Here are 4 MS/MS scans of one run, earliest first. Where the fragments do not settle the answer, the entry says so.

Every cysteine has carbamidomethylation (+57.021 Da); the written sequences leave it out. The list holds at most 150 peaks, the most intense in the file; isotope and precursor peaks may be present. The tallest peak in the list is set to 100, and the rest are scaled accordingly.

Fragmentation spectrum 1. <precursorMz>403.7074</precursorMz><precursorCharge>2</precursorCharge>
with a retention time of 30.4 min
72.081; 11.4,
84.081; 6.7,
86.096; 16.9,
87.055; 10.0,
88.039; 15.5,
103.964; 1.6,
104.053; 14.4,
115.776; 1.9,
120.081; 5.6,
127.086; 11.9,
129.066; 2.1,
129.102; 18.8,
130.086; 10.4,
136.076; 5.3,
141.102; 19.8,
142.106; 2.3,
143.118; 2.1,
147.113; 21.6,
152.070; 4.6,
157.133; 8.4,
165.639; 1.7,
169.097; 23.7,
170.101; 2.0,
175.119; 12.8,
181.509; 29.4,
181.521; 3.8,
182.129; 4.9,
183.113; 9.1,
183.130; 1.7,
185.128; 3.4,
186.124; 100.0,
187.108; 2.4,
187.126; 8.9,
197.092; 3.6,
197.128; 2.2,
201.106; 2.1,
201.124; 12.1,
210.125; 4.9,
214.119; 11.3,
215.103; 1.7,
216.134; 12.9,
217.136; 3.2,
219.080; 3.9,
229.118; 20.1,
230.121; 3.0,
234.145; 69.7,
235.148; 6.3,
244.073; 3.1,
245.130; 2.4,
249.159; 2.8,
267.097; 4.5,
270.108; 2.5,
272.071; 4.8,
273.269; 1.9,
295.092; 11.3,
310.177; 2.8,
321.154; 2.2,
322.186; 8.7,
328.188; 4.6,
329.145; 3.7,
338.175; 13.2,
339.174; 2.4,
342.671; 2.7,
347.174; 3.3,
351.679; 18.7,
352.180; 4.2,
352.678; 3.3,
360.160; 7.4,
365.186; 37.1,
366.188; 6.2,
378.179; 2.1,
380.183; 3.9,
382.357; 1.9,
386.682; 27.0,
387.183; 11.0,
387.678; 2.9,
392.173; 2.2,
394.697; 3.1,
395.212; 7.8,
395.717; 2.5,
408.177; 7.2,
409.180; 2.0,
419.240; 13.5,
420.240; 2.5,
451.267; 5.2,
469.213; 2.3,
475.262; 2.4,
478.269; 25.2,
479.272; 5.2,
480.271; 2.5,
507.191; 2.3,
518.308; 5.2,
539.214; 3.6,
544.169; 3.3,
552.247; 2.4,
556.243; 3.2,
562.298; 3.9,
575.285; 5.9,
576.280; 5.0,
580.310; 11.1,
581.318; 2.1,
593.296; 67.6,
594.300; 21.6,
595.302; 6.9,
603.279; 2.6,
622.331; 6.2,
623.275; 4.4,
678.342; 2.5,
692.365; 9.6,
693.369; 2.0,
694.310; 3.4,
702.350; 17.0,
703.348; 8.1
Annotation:
186.124: a2
234.145: y2
593.296: y5
365.186: y3
478.269: y4
147.113: y1
594.300: y5 isotope
229.118: int(DL)
129.102: y1-H2O
86.096: immonium L/I
88.039: immonium D
104.053: immonium M
338.175: y6-NH3++
216.134: y2-H2O
201.124: int(DL-CO)
72.081: immonium V
214.119: b2
130.086: y1-NH3
87.055: a1
692.365: y6
187.126: a2 isotope
360.160: int(DLM)
595.302: y5 2nd isotope
84.081: immonium K-NH3
235.148: y2 isotope
366.188: y3 isotope
575.285: y5-H2O
479.272: y4 isotope
328.188: int(VDL)
219.080: int(MS)
329.145: b3
197.092: b2-NH3
347.174: y3-H2O
217.136: int(LM-CO)
556.243: b5-NH3
230.121: int(DL) isotope
480.271: y4 2nd isotope
187.108: int(VD-CO)
245.130: int(LM)
693.369: y6 isotope
215.103: int(VD)
Putative peptide: NVDLMSK
Estimated probability: 0.99
Mods: none
Molecular formula: C33H59N9O12S
Theoretical neutral mass: 805.4004 Da
Observed mass: 805.400 Da
Termini: one end was not made by the enzyme

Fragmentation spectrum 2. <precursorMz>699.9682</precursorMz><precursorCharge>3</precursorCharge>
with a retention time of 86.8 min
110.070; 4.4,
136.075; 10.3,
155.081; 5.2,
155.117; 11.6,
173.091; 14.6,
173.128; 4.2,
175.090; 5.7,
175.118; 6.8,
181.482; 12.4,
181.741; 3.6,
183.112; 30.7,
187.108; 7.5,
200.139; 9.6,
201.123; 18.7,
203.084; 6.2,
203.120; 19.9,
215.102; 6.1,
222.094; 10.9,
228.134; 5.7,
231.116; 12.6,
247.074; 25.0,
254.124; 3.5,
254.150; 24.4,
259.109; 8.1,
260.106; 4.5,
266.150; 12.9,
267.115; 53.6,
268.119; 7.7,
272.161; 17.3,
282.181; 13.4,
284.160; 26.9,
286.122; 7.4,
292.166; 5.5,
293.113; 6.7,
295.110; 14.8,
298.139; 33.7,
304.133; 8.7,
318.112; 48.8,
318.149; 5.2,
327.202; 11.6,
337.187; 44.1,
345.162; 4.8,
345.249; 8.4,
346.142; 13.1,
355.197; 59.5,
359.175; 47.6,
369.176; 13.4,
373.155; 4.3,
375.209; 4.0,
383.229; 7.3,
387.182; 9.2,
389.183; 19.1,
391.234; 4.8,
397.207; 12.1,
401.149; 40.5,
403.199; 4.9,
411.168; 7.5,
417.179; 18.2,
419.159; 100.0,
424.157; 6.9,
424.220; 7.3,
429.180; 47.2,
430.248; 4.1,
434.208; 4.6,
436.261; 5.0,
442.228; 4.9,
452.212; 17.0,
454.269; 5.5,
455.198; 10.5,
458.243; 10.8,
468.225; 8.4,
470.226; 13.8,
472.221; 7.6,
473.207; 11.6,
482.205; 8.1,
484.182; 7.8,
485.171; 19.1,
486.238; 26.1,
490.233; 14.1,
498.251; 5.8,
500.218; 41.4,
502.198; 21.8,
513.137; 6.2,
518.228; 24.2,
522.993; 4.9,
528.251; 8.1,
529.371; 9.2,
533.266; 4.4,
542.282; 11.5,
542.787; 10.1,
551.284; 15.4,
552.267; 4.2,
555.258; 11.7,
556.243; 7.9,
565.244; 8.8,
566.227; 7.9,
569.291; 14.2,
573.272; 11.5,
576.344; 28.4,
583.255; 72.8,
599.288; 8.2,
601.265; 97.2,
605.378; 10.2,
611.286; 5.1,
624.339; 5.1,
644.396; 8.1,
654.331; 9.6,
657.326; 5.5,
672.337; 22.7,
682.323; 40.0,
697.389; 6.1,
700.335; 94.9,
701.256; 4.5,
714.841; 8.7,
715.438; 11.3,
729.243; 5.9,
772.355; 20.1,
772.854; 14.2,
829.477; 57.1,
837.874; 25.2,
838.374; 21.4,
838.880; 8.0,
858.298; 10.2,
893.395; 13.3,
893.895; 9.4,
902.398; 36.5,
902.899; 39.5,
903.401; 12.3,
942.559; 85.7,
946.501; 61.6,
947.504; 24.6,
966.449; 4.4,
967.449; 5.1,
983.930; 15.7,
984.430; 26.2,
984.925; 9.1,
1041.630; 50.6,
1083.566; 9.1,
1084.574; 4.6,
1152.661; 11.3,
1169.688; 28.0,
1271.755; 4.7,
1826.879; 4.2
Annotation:
946.501: y8
267.115: a2
902.899: y15++ isotope
902.398: y15++
984.430: y16++ isotope
837.874: y14++
947.504: y8 isotope
838.374: y14++ isotope
772.355: y13++
983.930: y16++
295.110: b2
772.854: y13++ isotope
893.395: y15-H2O++
903.401: y15++ 2nd isotope
542.282: y9++
136.075: immonium Y
605.378: y5
542.787: y9++ isotope
893.895: y15-H2O++ isotope
1083.566: y9
984.925: y16++ 2nd isotope
714.841: y12++
838.880: y14++ 2nd isotope
268.119: a2 isotope
424.157: b3
175.118: y1
657.326: y11++
1084.574: y9 isotope
110.070: immonium H
Putative peptide: MYEMDDTEHPEDGIFIR
Estimated probability: 0.90
Mods: none
Molecular formula: C90H132N22O32S2
Theoretical neutral mass: 2096.8819 Da
Observed mass: 2096.883 Da
Termini: one end was not made by the enzyme

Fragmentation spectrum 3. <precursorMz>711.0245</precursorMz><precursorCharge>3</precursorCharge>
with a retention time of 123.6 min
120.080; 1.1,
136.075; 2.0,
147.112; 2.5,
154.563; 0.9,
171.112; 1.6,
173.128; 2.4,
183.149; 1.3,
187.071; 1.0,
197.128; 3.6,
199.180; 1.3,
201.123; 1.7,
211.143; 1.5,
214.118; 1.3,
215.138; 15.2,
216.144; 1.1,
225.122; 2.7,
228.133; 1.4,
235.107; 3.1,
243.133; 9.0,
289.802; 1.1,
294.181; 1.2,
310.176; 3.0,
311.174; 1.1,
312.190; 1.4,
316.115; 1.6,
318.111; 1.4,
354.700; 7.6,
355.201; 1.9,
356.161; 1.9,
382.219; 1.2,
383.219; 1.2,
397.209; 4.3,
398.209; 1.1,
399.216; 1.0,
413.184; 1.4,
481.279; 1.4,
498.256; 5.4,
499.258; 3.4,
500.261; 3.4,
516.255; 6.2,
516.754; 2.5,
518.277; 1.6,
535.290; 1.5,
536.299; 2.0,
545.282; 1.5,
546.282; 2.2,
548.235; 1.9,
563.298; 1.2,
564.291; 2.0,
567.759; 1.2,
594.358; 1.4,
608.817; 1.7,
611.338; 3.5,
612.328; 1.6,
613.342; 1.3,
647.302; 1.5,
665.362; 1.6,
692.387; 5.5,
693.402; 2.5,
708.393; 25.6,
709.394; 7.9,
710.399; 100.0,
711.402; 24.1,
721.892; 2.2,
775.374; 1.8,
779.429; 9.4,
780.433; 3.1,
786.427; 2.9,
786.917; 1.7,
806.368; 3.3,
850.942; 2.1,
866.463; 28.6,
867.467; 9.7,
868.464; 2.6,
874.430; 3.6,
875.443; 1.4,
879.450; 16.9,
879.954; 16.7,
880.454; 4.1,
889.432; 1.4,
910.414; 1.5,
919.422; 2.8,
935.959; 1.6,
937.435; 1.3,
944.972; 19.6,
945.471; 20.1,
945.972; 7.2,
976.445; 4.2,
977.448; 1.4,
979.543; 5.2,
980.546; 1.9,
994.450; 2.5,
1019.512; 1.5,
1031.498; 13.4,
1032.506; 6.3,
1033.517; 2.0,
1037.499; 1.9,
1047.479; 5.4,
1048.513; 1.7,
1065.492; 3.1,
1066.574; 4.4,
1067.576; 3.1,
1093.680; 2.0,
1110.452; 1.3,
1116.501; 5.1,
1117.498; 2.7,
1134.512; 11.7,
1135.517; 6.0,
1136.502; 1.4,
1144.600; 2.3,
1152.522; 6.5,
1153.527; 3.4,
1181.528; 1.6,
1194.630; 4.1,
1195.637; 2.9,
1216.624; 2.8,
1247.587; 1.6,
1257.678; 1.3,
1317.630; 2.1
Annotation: -
Putative peptide: unassigned
Observed mass: 2130.052 Da

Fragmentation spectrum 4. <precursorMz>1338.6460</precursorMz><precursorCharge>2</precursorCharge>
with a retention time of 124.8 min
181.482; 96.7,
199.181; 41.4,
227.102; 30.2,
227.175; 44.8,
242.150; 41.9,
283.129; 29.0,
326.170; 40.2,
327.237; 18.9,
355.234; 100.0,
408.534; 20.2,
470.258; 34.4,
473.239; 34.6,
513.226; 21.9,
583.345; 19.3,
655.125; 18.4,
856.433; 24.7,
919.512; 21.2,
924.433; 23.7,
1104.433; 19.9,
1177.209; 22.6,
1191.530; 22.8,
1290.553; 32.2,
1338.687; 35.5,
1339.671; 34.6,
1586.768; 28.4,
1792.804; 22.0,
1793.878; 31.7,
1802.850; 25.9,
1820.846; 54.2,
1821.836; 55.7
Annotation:
355.234: b3
227.175: b2
242.150: int(LQ)
199.181: a2
326.170: int(PEV)
473.239: int(FPEV)
470.258: int(LQID)
227.102: int(PE)
283.129: y2
1586.768: b15
1802.850: b17-H2O
583.345: b5
327.237: a3
Putative peptide: ILQIDSSVSFNTSHGSFPEVFTTY
Estimated probability: 0.90
Mods: none
Molecular formula: C122H178N28O40
Theoretical neutral mass: 2675.2755 Da
Observed mass: 2675.277 Da
Termini: one end was not made by the enzyme

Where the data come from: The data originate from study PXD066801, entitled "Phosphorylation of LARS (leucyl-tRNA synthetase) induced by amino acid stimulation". Source organism: Homo sapiens. Recorded for this sample: strain: HEK293T; material: cells; genotype: overexpression of FLAG-tagged LARS; extract: anti-FLAG affinity purification, in-gel digest of LARS band. The protease used was trypsin. Tandem mass spectra were obtained on Orbitrap Eclipse.